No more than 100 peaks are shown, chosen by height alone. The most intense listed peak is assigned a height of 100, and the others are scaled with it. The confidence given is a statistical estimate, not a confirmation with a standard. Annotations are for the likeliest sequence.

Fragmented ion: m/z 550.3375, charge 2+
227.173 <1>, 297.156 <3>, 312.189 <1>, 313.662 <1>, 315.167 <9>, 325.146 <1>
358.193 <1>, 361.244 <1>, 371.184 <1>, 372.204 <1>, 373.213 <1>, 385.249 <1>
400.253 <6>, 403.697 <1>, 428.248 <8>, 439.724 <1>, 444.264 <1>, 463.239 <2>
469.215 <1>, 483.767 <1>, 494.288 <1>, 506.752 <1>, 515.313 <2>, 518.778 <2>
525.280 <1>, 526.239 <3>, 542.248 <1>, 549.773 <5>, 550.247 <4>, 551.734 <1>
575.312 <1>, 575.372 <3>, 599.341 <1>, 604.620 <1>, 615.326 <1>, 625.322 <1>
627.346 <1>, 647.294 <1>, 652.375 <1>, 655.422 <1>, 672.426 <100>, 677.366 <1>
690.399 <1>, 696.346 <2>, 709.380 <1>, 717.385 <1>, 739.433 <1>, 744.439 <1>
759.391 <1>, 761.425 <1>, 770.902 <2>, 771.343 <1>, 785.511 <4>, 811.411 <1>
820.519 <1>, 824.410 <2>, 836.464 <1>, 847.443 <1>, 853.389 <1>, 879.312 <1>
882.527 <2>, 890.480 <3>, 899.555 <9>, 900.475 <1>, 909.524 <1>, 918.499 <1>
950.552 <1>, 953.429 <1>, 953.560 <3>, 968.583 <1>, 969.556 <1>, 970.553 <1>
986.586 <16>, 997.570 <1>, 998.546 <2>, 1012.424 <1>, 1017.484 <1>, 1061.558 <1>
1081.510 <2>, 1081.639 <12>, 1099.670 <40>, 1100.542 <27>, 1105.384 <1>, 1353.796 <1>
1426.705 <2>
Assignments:
361.24,y2 +K[hydroxyisobutyryl]K
575.37,y4 +TI
672.43,y5 +P
785.51,y6 +I
899.56,y7 +N
986.59,y8 +S
315.17,b3 +ISN
428.25,b4 +I
739.43,b7 +PTI
953.56,b8 +K[hydroxyisobutyryl]
882.53,y7-NH3
968.58,y8-H2O
969.56,y8-NH3
297.16,b3-H2O
400.25,a4
1099.67,precursor
312.19,internal IPT
970.55,y8-NH3 isotope
Likeliest peptide: ISNIPTIK[hydroxyisobutyryl]K (probable)
Mass error: -4.0 ppm; Backbone bonds with an ion: 7 of 8; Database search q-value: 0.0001; Protein: Glutathione S-transferase A4 (Gsta4, P24472); Position in protein: 188-196; Organism: Mus musculus

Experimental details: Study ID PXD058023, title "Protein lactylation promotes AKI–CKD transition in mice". The sample analysed here came from Mus musculus. Sample conditions: material: kidney. The enzyme used for digestion was trypsin. The measurements were made on timsTOF Pro. Fragment peaks have been charge-reduced to 1+ wherever their charge could be determined.